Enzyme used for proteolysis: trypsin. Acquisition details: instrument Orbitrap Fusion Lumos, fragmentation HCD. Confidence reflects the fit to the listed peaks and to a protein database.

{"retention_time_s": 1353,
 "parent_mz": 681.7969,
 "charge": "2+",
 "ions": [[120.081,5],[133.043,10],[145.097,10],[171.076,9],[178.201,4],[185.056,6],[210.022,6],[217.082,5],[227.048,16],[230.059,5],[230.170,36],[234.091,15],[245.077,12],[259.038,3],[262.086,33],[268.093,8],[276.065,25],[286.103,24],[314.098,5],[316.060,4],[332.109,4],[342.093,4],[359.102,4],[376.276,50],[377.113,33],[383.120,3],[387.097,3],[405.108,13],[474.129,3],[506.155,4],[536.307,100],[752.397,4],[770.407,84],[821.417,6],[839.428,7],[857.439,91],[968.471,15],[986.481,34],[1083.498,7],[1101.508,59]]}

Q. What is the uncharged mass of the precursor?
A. First m/z − 1.00728, then × 2: 1361.579 Da.

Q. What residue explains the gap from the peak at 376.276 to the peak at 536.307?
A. The spacing comes out at 160.031. That corresponds to cysteine (C) with carbamidomethylation, residue mass 160.031.

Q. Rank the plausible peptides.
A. TC[Carbamidomethyl]DESSFC[Carbamidomethyl]K[TMT6plex] 99%

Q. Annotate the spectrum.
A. 120.081 is imm(F); 133.043 is imm(C(cam)); 217.082 is ES internal; 230.170 is whole tag; 234.091 is a2; 245.077 is DE internal; 262.086 is b2; 276.065 is C[Carbamidomethyl]D internal; 314.098 is DES-H2O internal; 332.109 is DES internal; 359.102 is b3-H2O; 376.276 is y1; 377.113 is b3; 387.097 is C[Carbamidomethyl]DE-H2O internal; 405.108 is C[Carbamidomethyl]DE internal; 506.155 is b4; 536.307 is y2; 752.397 is y4-H2O; 770.407 is y4; 839.428 is y5-H2O; 857.439 is y5; 968.471 is y6-H2O; 986.481 is y6; 1083.498 is y7-H2O; 1101.508 is y7

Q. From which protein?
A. Neutral alpha-glucosidase AB (Ganab, Q8BHN3), residues 40 to 48.

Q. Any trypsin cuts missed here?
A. No, none.